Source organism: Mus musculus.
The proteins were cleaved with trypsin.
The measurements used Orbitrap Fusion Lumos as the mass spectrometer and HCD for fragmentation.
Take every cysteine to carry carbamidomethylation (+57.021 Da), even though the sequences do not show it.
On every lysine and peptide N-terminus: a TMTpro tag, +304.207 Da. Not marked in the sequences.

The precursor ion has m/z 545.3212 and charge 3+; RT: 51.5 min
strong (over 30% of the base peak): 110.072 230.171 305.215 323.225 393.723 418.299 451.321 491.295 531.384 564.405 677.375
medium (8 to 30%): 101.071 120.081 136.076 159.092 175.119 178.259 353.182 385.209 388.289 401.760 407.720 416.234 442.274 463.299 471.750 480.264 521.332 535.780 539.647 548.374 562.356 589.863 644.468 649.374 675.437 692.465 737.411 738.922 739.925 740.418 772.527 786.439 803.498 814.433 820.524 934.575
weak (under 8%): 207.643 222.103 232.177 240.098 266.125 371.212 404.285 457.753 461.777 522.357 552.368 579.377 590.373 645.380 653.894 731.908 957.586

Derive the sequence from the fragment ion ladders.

The precursor ion at m/z 545.3212 carries charge 3+, so its neutral mass is 1632.942 Da.

The y series is read from the C-terminus and starts from water plus a proton (19.018):
y1 451.321: +432.303 = K(+304.21)
y2 564.405: +113.084 = L/I
y3 692.465: +128.060 = Q
y4 820.524: +128.059 = Q
y5 957.586: +137.062 = H
Subtracting the last y ion from MH+: 676.36 = maybe W + W, after taking off the terminal +304.21

b series, read from the N-terminus, starting from a proton (1.007):
b1 491.295: +490.288 = W with the terminal +304.21
b2 677.375: +186.080 = W
b3 814.433: +137.058 = H

Peptide match WWHQQIK; calc. mass 1632.939 Da. Note that the steps do not separate L from I.

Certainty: 0.99
Fragment assignments: [(101.071, "imm. Q"), (110.072, "imm. H"), (159.092, "imm. W"), (266.125, "HQ internal"), (305.215, "tag ion"), (407.720, "b3++"), (451.321, "y1"), (463.299, "a1"), (471.750, "b4++"), (491.295, "b1"), (535.780, "b5++"), (539.647, "p-NH3+++"), (564.405, "y2"), (649.374, "a2"), (675.437, "y3-NH3"), (677.375, "b2"), (692.465, "y3"), (786.439, "a3"), (803.498, "y4-NH3"), (814.433, "b3"), (820.524, "y4"), (957.586, "y5")]